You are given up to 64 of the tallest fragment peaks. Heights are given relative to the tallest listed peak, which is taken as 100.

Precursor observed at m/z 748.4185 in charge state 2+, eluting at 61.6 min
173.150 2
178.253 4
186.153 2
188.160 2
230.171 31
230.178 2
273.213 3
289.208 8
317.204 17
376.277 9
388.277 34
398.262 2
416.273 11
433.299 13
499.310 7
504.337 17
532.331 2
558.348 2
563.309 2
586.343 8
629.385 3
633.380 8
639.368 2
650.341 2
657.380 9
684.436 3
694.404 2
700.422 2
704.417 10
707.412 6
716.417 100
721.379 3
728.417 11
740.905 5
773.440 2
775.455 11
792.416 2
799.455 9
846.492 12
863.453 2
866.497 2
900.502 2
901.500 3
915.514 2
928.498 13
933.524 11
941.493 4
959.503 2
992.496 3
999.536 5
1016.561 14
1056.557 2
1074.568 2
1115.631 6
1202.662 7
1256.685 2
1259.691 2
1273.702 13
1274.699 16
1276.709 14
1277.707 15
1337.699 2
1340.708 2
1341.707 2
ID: [+229.1629]-SVM[+15.9949]SAAAEAGK[+229.1629] (99%)
Molecular formula: C57[13C]8H112N14[15N]2O21S | Monoisotopic mass: 1494.8118 Da | Error: +7.1 ppm | Explained intensity: 75% | Cleavages seen: 10 of 10 | Observed mass: 1494.822 Da | Residues the ladder does not order: none
Peak assignments:
cleaved tag 230.17
a(1)+ 289.21
b(1)+ 317.20
y(1)+ 376.28
a(2)+ 388.28
b(2)-H2O+ 398.26
b(2)+ 416.27
y(2)+ 433.30
b(3)-CH4SO+ 499.31
y(3)+ 504.34
b(3)+ 563.31
b(4)-CH4SO+ 586.34
y(4)+ 633.38
b(4)+ 650.34
b(5)-CH4SO+ 657.38
y(5)+ 704.42
precursor-CH4SO++ 716.42
b(5)+ 721.38
b(6)-CH4SO+ 728.42
y(6)+ 775.46
b(6)+ 792.42
b(7)-CH4SO+ 799.46
y(7)+ 846.49
b(7)+ 863.45
y(8)-H2O+ 915.51
b(8)-CH4SO+ 928.50
y(8)+ 933.52
b(8)+ 992.50
b(9)-CH4SO+ 999.54
y(9)-CH4SO+ 1016.56
b(10)-CH4SO+ 1056.56
y(10)-CH4SO+ 1115.63

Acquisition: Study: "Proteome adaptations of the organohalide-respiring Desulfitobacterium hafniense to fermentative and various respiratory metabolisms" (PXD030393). Sample from Desulfitobacterium hafniense DCB-2. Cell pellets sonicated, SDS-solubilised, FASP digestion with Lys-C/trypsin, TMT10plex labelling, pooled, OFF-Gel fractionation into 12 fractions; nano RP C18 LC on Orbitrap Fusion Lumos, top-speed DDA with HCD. Sample conditions: strain: DCB-2; material: cells; extract: OFF-Gel peptide fraction; fraction: 05. Proteins were digested with trypsin. Fragmentation: HCD; instrument: Orbitrap Fusion Lumos.